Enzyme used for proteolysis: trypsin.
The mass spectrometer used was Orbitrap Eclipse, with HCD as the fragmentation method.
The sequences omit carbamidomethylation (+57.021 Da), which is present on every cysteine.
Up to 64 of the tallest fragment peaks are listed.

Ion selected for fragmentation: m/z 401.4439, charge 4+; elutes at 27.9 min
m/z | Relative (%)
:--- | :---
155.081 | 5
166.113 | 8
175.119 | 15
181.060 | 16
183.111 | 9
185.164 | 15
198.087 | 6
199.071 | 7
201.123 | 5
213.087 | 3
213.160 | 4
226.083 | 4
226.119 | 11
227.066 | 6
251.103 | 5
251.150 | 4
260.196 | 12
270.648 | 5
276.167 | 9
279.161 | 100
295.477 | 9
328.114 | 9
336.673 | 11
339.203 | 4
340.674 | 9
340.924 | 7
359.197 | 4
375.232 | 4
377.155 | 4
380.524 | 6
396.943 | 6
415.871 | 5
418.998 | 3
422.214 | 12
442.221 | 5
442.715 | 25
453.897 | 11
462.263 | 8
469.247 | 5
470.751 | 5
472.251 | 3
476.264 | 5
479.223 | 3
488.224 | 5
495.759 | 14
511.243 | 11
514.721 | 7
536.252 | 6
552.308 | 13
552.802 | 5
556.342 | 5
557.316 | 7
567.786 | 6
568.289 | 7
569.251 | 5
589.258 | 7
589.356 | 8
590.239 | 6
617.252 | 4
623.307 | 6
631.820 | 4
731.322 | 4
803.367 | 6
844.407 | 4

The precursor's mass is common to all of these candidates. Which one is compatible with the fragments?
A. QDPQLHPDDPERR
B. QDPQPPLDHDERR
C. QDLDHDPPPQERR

A, sequence QDPQLHPDDPERR. b and y ions that find a matching peak: 11 for A, 5 for B and 3 for C.

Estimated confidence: firm
Marked peaks: y4++ at 279.16; y7++ at 442.72; y1 at 175.12; int PQ at 226.12; y11+++ at 453.90; y5++ at 336.67; y8++ at 511.24; y7+++ at 295.48; y11++++ at 340.67; int PDD at 328.11; y2++ at 166.11; b9-H2O++ at 514.72; y9++ iso1 at 568.29; y11++++ iso1 at 340.92; y4 at 557.32; precursor-H2O++++ at 396.94; y10-NH3++ at 623.31; b2-NH3 at 227.07; y9++ at 567.79; y4-NH3++ at 270.65; int PQLH at 476.26; b2-H2O at 226.08; int LH at 251.15; int PQL at 339.20; y10++ at 631.82; int DP at 213.09